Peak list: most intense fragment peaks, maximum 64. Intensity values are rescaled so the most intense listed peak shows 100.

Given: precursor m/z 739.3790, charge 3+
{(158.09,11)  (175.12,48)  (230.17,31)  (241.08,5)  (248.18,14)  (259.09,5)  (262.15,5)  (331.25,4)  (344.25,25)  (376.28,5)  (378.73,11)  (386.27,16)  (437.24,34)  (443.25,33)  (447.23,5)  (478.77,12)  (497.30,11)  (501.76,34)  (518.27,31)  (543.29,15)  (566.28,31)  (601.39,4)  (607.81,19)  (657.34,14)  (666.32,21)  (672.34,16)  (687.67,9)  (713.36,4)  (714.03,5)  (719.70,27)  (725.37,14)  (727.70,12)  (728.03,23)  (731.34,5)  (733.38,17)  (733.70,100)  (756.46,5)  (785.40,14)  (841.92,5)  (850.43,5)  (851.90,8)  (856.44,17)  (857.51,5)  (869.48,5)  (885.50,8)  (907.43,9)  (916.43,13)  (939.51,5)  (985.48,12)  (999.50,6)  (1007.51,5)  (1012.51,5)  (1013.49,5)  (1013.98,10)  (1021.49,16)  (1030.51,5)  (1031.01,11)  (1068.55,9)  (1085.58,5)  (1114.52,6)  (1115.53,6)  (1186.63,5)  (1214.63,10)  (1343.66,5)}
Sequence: [TMT6plex]-RQLEEAEEEAQRANASR (prob. 0.99)
Modified residues: a TMT 6/10/11-plex tag on the N-terminus
Monoisotopic mass: 2215.1144 Da
Share of listed intensity explained: 73%
Bond coverage: 12 of 16
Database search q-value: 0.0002
Protein match: Myosin-9 (MYH9, P35579)
Location: 1877-1893
Species: Homo sapiens
Measured neutral mass: 2215.115 Da
Order not shown by the fragments: L3-E4, A10-R12, N14-A15
What each peak is:
158.09	y1-NH3
175.12	y1
230.17	intact tag
241.08	EE-H2O internal
259.09	EE internal
262.15	y2
378.73	b4^2+
386.27	b1
437.24	y8^2+
443.25	b5^2+
447.23	y4
478.77	b6^2+
497.30	b2-NH3
501.76	y9^2+
518.27	y5
543.29	b7^2+
566.28	y10^2+
607.81	b8^2+
657.34	y6-NH3
666.32	y12^2+
672.34	b9^2+
733.38	precursor-H2O^3+
733.70	precursor-NH3^3+
756.46	b4
785.40	y7-NH3
851.90	y15^2+
856.44	y8-NH3
857.51	a5
885.50	b5
907.43	y16-NH3^2+
939.51	b6-NH3
985.48	y9-NH3
1012.51	b16-H2O^2+
1068.55	b7-NH3
1085.58	b7
1114.52	y10-NH3
1115.53	y10-NH3 M+1
1186.63	a8
1214.63	b8
1343.66	b9

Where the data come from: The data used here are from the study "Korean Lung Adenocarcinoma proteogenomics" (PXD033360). The sample was sourced from Homo sapiens. Sample details: material: lung tissue; clinical group: never-smoker lung adenocarcinoma without EGFR or ALK alteration; extract: tryptic peptides, high-pH reversed-phase fraction, global proteome; fraction: 3. Proteolysis: trypsin. The spectra come from Q Exactive, and fragmentation was by HCD.